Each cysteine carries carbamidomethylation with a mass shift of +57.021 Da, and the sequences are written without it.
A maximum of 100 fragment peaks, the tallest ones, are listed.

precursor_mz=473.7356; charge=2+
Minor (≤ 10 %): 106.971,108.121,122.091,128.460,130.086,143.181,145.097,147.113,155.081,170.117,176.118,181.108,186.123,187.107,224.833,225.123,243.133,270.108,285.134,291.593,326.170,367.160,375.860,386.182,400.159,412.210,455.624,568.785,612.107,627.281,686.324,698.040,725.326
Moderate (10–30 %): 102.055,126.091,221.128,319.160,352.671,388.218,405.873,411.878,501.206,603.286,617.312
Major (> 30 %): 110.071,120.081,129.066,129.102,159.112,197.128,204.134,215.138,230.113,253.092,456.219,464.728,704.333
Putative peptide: EITFHDGK
Confidence: 0.99
Intensity explained: 63%; Protein match: S-methyl-5'-thioadenosine phosphorylase (Bm1716, A0A0K0J2R9); Taxon: Brugia malayi; Precursor neutral mass: 945.457 Da; Order not fixed by the main ion series: E1-I2
Labelled peaks: [(215.138, "a2+"), (110.071, "immonium H"), (464.728, "parent-H2O++"), (456.219, "y4+"), (253.092, "internal HD"), (704.333, "y6+"), (204.134, "y2+"), (129.102, "y1-H2O+"), (120.081, "immonium F"), (319.160, "y3+"), (603.286, "y5+"), (102.055, "a1+"), (352.671, "y6++"), (501.206, "internal TFHD"), (130.086, "y1-NH3+"), (326.170, "b3-H2O+"), (147.113, "y1+"), (386.182, "internal TFH"), (400.159, "internal FHD"), (186.123, "y2-H2O+"), (187.107, "y2-NH3+"), (285.134, "internal FH"), (243.133, "b2+"), (686.324, "y6-H2O+"), (225.123, "b2-H2O+"), (725.326, "b6-H2O+")]

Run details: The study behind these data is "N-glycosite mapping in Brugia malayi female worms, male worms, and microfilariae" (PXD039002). Source species: Brugia malayi. Sample details: material: whole worms; time: adult female; treatment: PNGase F deglycosylation in 18O water; extract: total tryptic peptides (no enrichment). For digestion, trypsin was used. Mass spectrometer: Q Exactive. Fragmentation method: HCD.